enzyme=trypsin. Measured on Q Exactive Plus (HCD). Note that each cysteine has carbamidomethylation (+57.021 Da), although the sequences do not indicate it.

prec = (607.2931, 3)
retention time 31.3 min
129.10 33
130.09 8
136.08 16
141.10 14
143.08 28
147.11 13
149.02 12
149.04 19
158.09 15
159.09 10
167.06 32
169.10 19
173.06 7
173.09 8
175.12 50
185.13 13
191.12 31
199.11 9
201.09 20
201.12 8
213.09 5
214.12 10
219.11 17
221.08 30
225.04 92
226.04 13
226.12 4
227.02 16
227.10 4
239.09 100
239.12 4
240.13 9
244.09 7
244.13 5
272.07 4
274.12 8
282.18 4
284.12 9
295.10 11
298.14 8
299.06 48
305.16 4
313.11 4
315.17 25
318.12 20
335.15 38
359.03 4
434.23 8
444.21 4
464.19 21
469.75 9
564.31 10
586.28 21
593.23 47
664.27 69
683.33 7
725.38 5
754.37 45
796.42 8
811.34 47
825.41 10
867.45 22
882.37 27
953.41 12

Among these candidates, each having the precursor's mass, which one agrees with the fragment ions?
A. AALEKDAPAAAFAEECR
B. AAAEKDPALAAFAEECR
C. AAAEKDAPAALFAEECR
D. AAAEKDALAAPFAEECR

Option B.

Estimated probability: 0.99
Annotation: 175.12 = y1 | 335.15 = y2 | 464.19 = y3 | 593.23 = y4 | 664.27 = y5 | 811.34 = y6 | 882.37 = y7 | 953.41 = y8 | 143.08 = b2 | 214.12 = b3 | 586.28 = b6 | 683.33 = b7 | 754.37 = b8 | 867.45 = b9 | 434.23 = b9 2+ | 469.75 = b10 2+ | 158.09 = y1-NH3 | 318.12 = y2-NH3 | 141.10 = PA-CO internal | 169.10 = PA internal | 173.09 = AE-CO internal | 185.13 = AL internal | 191.12 = AF-CO internal | 201.09 = AE internal | 213.09 = DP internal | 219.11 = AF internal | 244.13 = KD internal | 282.18 = PAL internal | 284.12 = DPA internal | 444.21 = AEKD internal